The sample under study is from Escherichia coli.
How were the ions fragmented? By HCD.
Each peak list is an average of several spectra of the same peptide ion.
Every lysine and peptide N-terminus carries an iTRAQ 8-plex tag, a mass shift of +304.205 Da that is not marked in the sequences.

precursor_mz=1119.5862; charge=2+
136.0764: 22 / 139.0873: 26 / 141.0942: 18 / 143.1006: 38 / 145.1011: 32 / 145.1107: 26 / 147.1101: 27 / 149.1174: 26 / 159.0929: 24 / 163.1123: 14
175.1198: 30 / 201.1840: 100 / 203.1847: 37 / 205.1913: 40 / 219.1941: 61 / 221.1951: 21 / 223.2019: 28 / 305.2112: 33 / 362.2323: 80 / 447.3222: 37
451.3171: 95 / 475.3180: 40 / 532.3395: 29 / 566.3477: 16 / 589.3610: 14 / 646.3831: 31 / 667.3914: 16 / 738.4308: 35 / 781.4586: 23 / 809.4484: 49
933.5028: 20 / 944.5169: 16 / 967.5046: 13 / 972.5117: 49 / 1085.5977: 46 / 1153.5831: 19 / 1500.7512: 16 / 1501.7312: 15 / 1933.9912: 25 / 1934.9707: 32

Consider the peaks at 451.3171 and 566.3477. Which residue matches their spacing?
It works out to 115.0306, which fits aspartate (D) (residue mass 115.0269).

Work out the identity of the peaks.
y1 +K = 451.3171 | y2 +D = 566.3477 | y3 +T = 667.3914 | y4 +A = 738.4308 | y6 +ND = 967.5046 | y7 +W = 1153.5831 | b1 +G = 362.2323 | b2 +L = 475.3180 | b3 +G = 532.3395 | b4 +G = 589.3610 | b5 +G = 646.3831 | b6 +Y = 809.4484 | b7 +Y = 972.5117 | b8 +L = 1085.5977 | b11 +WND = 1500.7512 | a2 = 447.3222 | a6 = 781.4586 | a7 = 944.5169 | imm. Y = 136.0764 | imm. W = 159.0929 | intact tag = 305.2112 | b11 M+1 = 1501.7312

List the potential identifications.
- GLGGGYYLWNDATDK: near certain, 99%

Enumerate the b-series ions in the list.
b1, b2, b3, b4, b5, b6, b7, b8 and b11.